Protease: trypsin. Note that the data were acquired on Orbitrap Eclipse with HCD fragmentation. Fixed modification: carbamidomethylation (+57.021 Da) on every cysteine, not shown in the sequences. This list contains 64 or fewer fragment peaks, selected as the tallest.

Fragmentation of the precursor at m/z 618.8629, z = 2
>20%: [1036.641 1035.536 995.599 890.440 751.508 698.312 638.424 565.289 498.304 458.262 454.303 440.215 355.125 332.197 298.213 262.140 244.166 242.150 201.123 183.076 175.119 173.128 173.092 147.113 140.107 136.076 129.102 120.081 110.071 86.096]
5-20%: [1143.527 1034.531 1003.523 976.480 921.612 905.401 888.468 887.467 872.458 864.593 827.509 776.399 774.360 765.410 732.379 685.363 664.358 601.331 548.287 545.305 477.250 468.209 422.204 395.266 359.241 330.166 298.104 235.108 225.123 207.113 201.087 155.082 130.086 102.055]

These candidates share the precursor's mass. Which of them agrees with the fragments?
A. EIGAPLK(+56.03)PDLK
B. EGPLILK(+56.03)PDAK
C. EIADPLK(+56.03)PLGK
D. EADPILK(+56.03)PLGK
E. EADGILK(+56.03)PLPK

Option E.

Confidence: good, 90%
Peak annotations: 86.096 [Imm-L/I]; 102.055 [a1]; 129.102 [y1-H2O]; 130.086 [y1-NH3]; 147.113 [y1]; 173.092 [a2]; 183.076 [b2-H2O]; 201.087 [b2]; 244.166 [y2]; 298.104 [b3-H2O]; 355.125 [b4-H2O]; 395.266 [internal-LK(+56.03)P]; 454.303 [y4]; 468.209 [b5-H2O]; 638.424 [y5]; 751.508 [y6]; 765.410 [b7-H2O]; 864.593 [y7]; 921.612 [y8]; 1036.641 [y9]